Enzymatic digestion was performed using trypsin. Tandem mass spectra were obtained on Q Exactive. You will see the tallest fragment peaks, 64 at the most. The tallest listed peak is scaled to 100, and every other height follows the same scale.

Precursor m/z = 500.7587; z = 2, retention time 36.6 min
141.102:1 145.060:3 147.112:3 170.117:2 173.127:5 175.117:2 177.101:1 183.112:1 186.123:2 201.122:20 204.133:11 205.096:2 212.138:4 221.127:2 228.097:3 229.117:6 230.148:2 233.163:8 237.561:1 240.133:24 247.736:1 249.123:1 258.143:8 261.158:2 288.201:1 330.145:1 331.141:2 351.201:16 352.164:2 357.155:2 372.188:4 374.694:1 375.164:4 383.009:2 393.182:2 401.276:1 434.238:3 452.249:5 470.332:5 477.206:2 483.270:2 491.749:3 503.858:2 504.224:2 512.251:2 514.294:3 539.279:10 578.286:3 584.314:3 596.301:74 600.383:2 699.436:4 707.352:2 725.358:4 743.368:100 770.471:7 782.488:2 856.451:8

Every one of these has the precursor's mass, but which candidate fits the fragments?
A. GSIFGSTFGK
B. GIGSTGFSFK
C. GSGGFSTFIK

Option A.

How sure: 99%
Peak labels:
145.060 b2
147.112 y1
173.127 internal SI-CO
177.101 internal FG-CO
183.112 internal SI-H2O
186.123 y2-H2O
201.122 internal SI
204.133 y2
205.096 internal FG
221.127 internal TF-CO
230.148 a3
233.163 internal IF-CO
240.133 b3-H2O
249.123 internal TF
258.143 b3
261.158 internal IF
351.201 y3
372.188 y7++
434.238 y4-H2O
452.249 y4
491.749 precursor-H2O++
539.279 y5
578.286 y6-H2O
596.301 y6
725.358 y7-H2O
743.368 y7
856.451 y8